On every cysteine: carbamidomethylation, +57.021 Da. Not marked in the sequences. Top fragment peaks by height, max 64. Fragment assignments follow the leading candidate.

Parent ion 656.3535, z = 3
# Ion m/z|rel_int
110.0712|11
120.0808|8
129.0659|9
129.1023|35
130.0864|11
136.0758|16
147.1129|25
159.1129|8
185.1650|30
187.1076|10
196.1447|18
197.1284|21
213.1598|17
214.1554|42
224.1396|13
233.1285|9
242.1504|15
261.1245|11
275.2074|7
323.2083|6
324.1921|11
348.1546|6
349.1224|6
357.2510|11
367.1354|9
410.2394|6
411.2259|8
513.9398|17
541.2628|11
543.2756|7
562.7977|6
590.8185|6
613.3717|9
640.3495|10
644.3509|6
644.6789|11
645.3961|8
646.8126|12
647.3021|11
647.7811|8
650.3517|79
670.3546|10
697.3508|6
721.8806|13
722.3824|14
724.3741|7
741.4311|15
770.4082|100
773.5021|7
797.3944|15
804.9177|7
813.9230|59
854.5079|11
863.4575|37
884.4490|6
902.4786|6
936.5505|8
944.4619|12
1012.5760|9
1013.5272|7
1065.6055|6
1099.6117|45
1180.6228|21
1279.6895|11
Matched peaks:
| m/z | ion |
|---|---|
| 147.1129 | y1 |
| 275.2074 | y2 |
| 645.3961 | y5 |
| 936.5505 | y7 |
| 1065.6055 | y8 |
| 1180.6228 | y9 |
| 590.8185 | y9++ |
| 1279.6895 | y10 |
| 640.3495 | y10++ |
| 721.8806 | y11++ |
| 770.4082 | y12++ |
| 813.9230 | y13++ |
| 863.4575 | y14++ |
| 242.1504 | b2 |
| 129.1023 | y1-H2O |
| 130.0864 | y1-NH3 |
| 804.9177 | y13-H2O++ |
| 224.1396 | b2-H2O |
| 323.2083 | b3-H2O |
| 324.1921 | b3-NH3 |
| 410.2394 | b4-H2O |
| 411.2259 | b4-NH3 |
| 670.3546 | b6-H2O |
| 884.4490 | b8-H2O |
| 214.1554 | a2 |
| 650.3517 | p-H2O+++ |
| 159.1129 | int. VS-CO |
| 185.1650 | int. IV-CO |
| 187.1076 | int. VS |
| 213.1598 | int. IV |
| 233.1285 | int. PY-CO |
| 261.1245 | int. PY |
| 348.1546 | int. SPY |
| 136.0758 | Y immonium |
| 722.3824 | y11++ isotope |
Sequence: QIVSPYVDEYKEQLKK [0.99]
PTMs: none | Elemental formula: C90H143N21O28 | Precursor mass error: -1.3 ppm | Explained intensity: 67% | Cleavages seen: 11 of 15 | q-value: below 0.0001 | Measured neutral mass: 1966.039 Da

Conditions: organism=Scophthalmus maximus. Turbot were injected intraperitoneally with PBS, live Edwardsiella piscicida EIB202, or inactivated EIB202 to test how immune stimulation changes the liver lipid droplet proteome. Liver lipid droplets were isolated 48 hours after injection and analysed by label-free quantitative proteomics. The sample: material: liver lipid droplets; time: 48 hours post-injection; treatment: PBS injection (control). The digesting enzyme was trypsin. The instrument was Q Exactive HF, and the fragmentation method was HCD.